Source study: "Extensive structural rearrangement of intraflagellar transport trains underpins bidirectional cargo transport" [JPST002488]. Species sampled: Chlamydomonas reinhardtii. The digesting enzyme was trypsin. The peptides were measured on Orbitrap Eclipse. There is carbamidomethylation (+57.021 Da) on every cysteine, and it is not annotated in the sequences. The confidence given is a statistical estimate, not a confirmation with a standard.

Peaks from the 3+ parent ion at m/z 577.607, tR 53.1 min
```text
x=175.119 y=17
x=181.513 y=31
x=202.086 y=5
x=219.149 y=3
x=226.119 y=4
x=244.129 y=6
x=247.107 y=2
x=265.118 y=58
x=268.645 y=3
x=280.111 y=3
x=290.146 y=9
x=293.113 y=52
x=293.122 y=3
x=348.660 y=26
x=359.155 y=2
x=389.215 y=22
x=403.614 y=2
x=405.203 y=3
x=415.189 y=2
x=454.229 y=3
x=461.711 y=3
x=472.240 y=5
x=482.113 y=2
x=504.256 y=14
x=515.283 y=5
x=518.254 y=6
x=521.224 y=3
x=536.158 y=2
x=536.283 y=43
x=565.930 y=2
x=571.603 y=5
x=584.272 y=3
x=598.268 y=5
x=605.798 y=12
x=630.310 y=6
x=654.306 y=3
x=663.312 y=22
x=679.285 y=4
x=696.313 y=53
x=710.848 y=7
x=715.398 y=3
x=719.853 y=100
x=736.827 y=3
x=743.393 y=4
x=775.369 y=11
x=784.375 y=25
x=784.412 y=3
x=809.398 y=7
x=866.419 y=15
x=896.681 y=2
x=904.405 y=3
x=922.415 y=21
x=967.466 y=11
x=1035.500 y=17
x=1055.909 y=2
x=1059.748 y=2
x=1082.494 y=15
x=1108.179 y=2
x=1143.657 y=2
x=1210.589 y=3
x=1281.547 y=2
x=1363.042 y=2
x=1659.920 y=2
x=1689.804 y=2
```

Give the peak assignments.
175.119  y1
290.146  y2
389.215  y3
536.283  y4
268.645  y4²⁺
696.313  y5
348.660  y5²⁺
809.398  y6
405.203  y6²⁺
866.419  y7
967.466  y8
1082.494  y9
1210.589  y10
605.798  y10²⁺
663.312  y11²⁺
719.853  y12²⁺
784.375  y13²⁺
293.113  b2
521.224  b4
922.415  b8
461.711  b8²⁺
1035.500  b9
518.254  b9²⁺
598.268  b10²⁺
679.285  y5-NH3
654.306  y11-H2O²⁺
710.848  y12-H2O²⁺
775.369  y13-H2O²⁺
904.405  b8-H2O
265.118  a2
571.603  precursor-H2O³⁺
244.129  int(DK)
359.155  int(DKD)
472.240  int(LDKD)

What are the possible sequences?
YELDKDTGLCFVDR (almost certain, 99%)

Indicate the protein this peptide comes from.
Soluble inorganic pyrophosphatase 2 (ppa2, Q949J1), residues 39 to 52.

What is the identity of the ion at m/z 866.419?
m/z 866.419: y7, the last 7 residues (GLCFVDR), charge 1+.

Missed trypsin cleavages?
1 skipped, after K5.

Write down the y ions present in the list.
y1, y2, y3, y4, y5, y6, y7, y8, y9, y10, y11, y12 and y13.